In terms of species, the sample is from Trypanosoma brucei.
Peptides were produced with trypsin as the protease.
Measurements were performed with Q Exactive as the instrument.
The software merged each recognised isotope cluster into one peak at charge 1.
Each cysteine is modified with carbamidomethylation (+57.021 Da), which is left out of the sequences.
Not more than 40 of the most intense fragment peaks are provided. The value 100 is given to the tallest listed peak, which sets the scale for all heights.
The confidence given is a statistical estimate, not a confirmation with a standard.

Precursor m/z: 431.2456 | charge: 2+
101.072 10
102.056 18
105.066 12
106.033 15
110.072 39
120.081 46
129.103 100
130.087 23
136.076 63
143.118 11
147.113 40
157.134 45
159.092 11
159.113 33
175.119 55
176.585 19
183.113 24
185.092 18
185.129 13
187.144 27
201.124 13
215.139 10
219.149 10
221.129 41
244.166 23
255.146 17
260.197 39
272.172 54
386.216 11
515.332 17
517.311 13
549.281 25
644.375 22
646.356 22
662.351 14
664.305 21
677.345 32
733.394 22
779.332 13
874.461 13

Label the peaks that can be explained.
y1 +K: 147.113
y2 +L: 260.197
y5 +WTD: 662.351
y6 +A: 733.394
b3 +KAW: 386.216
y1-H2O: 129.103
y1-NH3: 130.087
b2-NH3: 183.113
imm W: 159.092

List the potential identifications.
KAWTDLK, 0.99

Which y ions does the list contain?
y1, y2, y5 and y6.

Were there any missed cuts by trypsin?
1, after K1.

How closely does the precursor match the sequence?
Referenced to the computed m/z of 431.2451, the error is +1.2 ppm.

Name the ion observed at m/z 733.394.
m/z 733.394: y6, the last 6 residues (AWTDLK), charge 1+.